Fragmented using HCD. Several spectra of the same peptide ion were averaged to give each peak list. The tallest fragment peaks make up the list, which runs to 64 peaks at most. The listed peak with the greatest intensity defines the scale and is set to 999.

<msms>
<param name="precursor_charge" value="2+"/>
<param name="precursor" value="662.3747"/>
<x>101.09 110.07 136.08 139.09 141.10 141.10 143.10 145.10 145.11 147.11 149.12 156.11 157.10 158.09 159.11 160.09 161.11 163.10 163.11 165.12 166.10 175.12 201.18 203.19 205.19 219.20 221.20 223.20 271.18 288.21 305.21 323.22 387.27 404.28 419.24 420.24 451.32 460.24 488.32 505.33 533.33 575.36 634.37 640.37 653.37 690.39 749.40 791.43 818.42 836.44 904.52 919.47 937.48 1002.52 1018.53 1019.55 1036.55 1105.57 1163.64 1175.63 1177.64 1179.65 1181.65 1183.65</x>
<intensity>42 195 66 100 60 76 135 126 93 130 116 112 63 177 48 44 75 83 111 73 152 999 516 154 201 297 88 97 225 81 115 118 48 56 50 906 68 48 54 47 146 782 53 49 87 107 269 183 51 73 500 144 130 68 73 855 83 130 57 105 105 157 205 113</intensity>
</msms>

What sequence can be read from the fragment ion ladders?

For the precursor at m/z 662.3747 in charge state 2+, the neutral mass is 1322.735 Da.

Reading the y ions from the C-terminus, with water plus a proton (19.018) as the start:
y1 175.12: +156.10 = R
y2 288.21: +113.09 = L/I
y3 387.27: +99.06 = V
y4 488.32: +101.05 = T
y5 575.36: +87.04 = S
y6 690.39: +115.03 = D
y7 791.43: +101.04 = T
y8 904.52: +113.09 = L/I
Last y -> MH+ (whole peptide): 419.22 = D with the terminal +304.21

Starting from a proton (1.007), the b series reads from the N-terminus:
b1 420.24: +419.23 = D with the terminal +304.21
b2 533.33: +113.09 = L/I
b3 634.37: +101.04 = T
b4 749.40: +115.03 = D
b5 836.44: +87.04 = S
b6 937.48: +101.04 = T
b7 1036.55: +99.07 = V
Beyond the last b ion, up to the whole peptide (MH+, less water): 269.18 = a gap that fits L/I + R (order open)

The matching sequence is [iTRAQ8plex]-DLTDSTVLR, which has a calculated mass of 1322.735 Da. The mass differences alone cannot distinguish L from I.

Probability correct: 0.99
Peak identities:
158.09 y1-NH3
175.12 y1
271.18 y2-NH3
288.21 y2
305.21 whole tag
387.27 y3
420.24 b1
488.32 y4
505.33 a2
533.33 b2
575.36 y5
634.37 b3
653.37 parent-H2O^2
690.39 y6
749.40 b4
791.43 y7
818.42 b5-H2O
836.44 b5
904.52 y8
919.47 b6-H2O
937.48 b6
1018.53 b7-H2O
1036.55 b7